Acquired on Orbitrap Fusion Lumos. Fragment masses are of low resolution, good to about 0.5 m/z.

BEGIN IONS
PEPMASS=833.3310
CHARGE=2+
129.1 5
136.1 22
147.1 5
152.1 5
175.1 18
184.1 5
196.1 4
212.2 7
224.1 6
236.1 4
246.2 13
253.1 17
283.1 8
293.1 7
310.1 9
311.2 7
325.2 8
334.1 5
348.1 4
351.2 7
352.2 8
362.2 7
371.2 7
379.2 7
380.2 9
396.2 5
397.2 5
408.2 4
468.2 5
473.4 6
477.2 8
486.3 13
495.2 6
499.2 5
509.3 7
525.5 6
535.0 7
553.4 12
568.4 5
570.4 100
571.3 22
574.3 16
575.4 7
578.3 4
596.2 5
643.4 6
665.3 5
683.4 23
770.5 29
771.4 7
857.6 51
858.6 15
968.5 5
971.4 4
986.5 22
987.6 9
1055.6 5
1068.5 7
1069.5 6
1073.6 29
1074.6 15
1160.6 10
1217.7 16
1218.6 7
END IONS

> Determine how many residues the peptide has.
Residues: 15.

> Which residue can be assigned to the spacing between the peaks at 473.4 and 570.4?
The separation is 97.0, consistent with proline (P) at residue mass 97.1.

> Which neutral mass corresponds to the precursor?
In daltons, 1664.647, from (m/z − 1.00728) × 2.

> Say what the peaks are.
175.1 [y1], 246.2 [y2], 473.4 [y4], 570.4 [y5], 683.4 [y6], 770.5 [y7], 857.6 [y8], 986.5 [y9], 1073.6 [y10], 1160.6 [y11], 1217.7 [y12], 553.4 [y5-NH3], 968.5 [y9-H2O], 1055.6 [y10-H2O], 184.1 [b2-H3PO4], 351.2 [b3-H3PO4], 408.2 [b4-H3PO4], 495.2 [b5-H3PO4], 571.3 [y5 iso1], 771.4 [y7 iso1], 858.6 [y8 iso1], 987.6 [y9 iso1], 1074.6 [y10 iso1], 1218.6 [y12 iso1]

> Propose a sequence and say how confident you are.
1. NS[Phospho]S[Phospho]GSSESSLPNLAR (98%)